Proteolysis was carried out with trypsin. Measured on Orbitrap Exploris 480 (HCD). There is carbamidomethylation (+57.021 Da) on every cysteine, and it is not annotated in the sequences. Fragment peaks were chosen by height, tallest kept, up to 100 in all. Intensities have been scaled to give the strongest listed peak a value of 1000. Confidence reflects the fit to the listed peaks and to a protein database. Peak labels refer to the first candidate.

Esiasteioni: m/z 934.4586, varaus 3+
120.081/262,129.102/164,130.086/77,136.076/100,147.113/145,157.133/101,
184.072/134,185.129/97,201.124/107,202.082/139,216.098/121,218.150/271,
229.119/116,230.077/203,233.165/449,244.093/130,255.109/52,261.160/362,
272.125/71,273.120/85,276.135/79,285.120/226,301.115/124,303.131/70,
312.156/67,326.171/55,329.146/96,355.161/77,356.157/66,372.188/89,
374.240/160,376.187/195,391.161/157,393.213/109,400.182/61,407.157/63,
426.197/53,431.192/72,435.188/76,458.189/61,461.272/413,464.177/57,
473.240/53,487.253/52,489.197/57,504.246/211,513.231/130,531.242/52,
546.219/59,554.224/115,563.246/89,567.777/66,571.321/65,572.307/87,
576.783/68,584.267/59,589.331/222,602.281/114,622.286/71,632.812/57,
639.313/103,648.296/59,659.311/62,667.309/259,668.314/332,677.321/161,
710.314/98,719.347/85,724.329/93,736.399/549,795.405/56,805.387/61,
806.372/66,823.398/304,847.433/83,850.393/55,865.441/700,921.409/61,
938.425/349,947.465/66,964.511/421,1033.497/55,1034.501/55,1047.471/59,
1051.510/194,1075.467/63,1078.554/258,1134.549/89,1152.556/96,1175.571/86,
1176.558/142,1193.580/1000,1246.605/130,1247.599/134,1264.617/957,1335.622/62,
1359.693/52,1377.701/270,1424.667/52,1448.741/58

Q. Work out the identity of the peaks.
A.
- y1, 147.11
- y2, 218.15
- y4, 374.24
- y5, 461.27
- y6, 589.33
- y7, 736.40
- y8, 865.44
- y9, 964.51
- y10, 1078.55
- y11, 1193.58
- y12, 1264.62
- y12²⁺, 632.81
- y13, 1377.70
- y14, 1448.74
- b2, 261.16
- b3, 376.19
- b4, 504.25
- b5, 667.31
- b6, 724.33
- b7, 823.40
- b8, 938.43
- b9, 1051.51
- b10, 1152.56
- b13, 1424.67
- y1-H2O, 129.10
- y1-NH3, 130.09
- y2-NH3, 201.12
- y6-H2O, 571.32
- y6-NH3, 572.31
- y8-H2O, 847.43
- y11-H2O, 1175.57
- y11-NH3, 1176.56
- y12-H2O, 1246.61
- y12-NH3, 1247.60
- y13-H2O, 1359.69
- b7-H2O, 805.39
- b7-NH3, 806.37
- b9-H2O, 1033.50
- b10-H2O, 1134.55
- b12-H2O, 1335.62
- a2, 233.17
- a5, 639.31
- a7, 795.41
- internal AL-CO, 157.13
- internal NS-H2O, 184.07
- internal AL, 185.13
- internal NS, 202.08
- internal TN, 216.10
- internal DI, 229.12
- internal N[+0.9840]N, 230.08
- internal DQ, 244.09
- internal NSA-H2O, 255.11
- internal GVD, 272.13
- internal NSA, 273.12
- internal FQ, 276.14
- internal TNS-H2O, 285.12
- internal AN[+0.9840]N, 301.12
- internal TNS, 303.13
- internal N[+0.9840]NV, 329.15
- internal QSGV, 372.19
- internal FDQ, 391.16
- internal AN[+0.9840]NV, 400.18
- internal DQY, 407.16
- internal YGVD, 435.19
- internal N[+0.9840]NVE, 458.19
- internal DQYG, 464.18
- internal FDQY, 554.22
- immonium F, 120.08
- immonium Y, 136.08
- b9-H2O 13C, 1034.50

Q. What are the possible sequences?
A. IFDQYGVDITNSALAN[+0.9840]NVEFQSGVAK, probability 95% or IFDQYGVDITNSALANN[+0.9840]VEFQSGVAK, probability 5%

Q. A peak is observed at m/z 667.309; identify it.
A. At m/z 667.309: b5, corresponding to the first 5 residues (IFDQY), charge 1+.

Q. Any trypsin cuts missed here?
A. None present.

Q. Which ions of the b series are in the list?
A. b2, b3, b4, b5, b6, b7, b8, b9, b10 and b13.

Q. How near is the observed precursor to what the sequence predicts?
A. A theoretical m/z of 934.4591 puts the error at -0.6 ppm.